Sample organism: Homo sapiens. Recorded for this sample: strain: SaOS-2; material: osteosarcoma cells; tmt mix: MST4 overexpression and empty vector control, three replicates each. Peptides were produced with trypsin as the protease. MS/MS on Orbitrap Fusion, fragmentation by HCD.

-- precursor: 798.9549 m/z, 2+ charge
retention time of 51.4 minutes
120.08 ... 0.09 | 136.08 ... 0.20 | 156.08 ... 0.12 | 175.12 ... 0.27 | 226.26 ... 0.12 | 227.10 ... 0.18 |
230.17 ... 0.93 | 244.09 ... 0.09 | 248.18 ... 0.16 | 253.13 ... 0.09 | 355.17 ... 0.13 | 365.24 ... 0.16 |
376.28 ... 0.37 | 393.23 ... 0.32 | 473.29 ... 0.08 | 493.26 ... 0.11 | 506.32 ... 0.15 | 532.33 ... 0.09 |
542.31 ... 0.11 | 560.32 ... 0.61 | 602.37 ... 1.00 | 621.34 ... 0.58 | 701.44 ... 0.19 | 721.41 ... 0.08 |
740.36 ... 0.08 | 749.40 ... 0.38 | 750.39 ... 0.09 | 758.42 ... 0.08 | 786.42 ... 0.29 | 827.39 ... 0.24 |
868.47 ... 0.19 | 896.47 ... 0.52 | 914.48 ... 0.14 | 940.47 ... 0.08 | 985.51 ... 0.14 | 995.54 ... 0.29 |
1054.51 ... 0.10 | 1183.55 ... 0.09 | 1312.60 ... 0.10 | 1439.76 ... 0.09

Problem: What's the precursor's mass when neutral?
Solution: 1595.895 Da, the result of (m/z minus 1.00728) times 2.

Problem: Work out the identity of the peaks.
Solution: {"y1": 376.28, "y3": 602.37, "y4": 701.44, "b1": 393.23, "b2": 506.32, "b3": 621.34, "b4": 749.40, "b5": 896.47, "b6": 995.54, "a1": 365.24, "a4": 721.41, "a5": 868.47, "internal-PE": 227.10, "internal-DQ": 244.09, "imm F": 120.08, "imm Y": 136.08, "cleaved tag": 230.17}

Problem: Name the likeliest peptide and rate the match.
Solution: [TMT6plex]-YLDQFVPEK[TMT6plex]
Chance of being right: 99%
Next best: -

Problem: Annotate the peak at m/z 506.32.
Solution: What appears at m/z 506.32 is b2, namely the first 2 residues (YL), charge 1+.

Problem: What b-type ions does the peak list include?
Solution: b1, b2, b3, b4, b5 and b6.